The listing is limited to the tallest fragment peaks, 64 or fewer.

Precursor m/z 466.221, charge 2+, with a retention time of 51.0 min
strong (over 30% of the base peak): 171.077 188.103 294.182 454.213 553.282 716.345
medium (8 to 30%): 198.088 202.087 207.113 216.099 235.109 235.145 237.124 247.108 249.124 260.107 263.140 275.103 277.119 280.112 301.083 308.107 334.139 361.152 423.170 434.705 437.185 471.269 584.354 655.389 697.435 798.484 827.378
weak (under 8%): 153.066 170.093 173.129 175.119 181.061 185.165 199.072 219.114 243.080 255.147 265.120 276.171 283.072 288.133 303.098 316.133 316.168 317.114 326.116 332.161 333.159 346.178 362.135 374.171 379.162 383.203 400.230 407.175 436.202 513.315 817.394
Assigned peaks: 188.103 [a2], 198.088 [b2-H2O], 199.072 [b2-NH3], 216.099 [b2], 235.145 [int. YV-CO], 237.124 [int. TY-CO], 247.108 [int. TY-H2O], 260.107 [int. VC(+57.02)], 263.140 [int. YV], 265.120 [int. TY], 276.171 [y2-H2O], 280.112 [int. C(+57.02)F-CO], 294.182 [y2], 308.107 [int. C(+57.02)F], 361.152 [b3-H2O], 362.135 [b3-NH3], 379.162 [b3], 407.175 [int. VC(+57.02)F], 423.170 [int. YVC(+57.02)], 436.202 [y3-H2O], 437.185 [y3-NH3], 454.213 [y3], 553.282 [y4], 716.345 [y5], 817.394 [y6]
Candidate: NTYVC(+57.02)FK (near certain, 99%)
Modified residues: carbamidomethylation on C5
Elemental formula: C42H62N10O12S
Calculated mass: 930.4269 Da
Explained intensity: 63%
Bonds covered: 5 of 6
From protein: WSC domain-containing protein (THAPSDRAFT_23684, B8C6H5)
Protein positions: 152-158
Precursor neutral mass: 930.427 Da
Stretches of unproven order: F6-K7

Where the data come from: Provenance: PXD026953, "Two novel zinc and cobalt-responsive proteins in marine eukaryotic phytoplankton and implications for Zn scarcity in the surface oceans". Experimental condition: organism: Thalassiosira pseudonana; strain: CCMP1335; material: whole cells; treatment: cobalt added (no zinc); time: log phase; medium: EDTA-buffered trace metal seawater medium. Digest: trypsin. MS/MS acquired on Q Exactive.